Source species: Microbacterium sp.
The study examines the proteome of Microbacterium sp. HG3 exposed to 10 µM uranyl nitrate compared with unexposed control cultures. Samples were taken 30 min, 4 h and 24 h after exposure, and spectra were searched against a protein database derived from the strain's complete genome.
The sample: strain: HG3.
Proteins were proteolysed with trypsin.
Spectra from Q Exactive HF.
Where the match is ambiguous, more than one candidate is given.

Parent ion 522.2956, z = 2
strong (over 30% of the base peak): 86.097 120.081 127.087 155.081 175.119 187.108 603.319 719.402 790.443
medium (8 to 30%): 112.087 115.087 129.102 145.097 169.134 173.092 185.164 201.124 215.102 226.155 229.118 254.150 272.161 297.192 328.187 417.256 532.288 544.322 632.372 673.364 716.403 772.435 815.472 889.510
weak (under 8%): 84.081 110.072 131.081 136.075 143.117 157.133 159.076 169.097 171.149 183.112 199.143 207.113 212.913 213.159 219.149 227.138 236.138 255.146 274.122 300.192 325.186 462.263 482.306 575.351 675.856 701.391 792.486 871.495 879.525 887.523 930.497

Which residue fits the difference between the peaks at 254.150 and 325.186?
The step is 71.036; alanine (A) has residue mass 71.037 and matches it.

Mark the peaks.
175.119  y1
462.263  y4
575.351  y5
632.372  y6
719.402  y7
790.443  y8
889.510  y9
155.081  b2
254.150  b3
325.186  b4
701.391  y7-18
772.435  y8-18
871.495  y9-18
236.138  b3-18
127.087  a2
226.155  a3
297.192  a4
131.081  int(AS-28)
159.076  int(AS)
169.097  int(SV-18)
187.108  int(SV)
272.161  int(GLT)
86.097  imm(L/I)
112.087  imm(R-17)

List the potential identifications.
GPVASGLTSVR
Est. probability: 0.99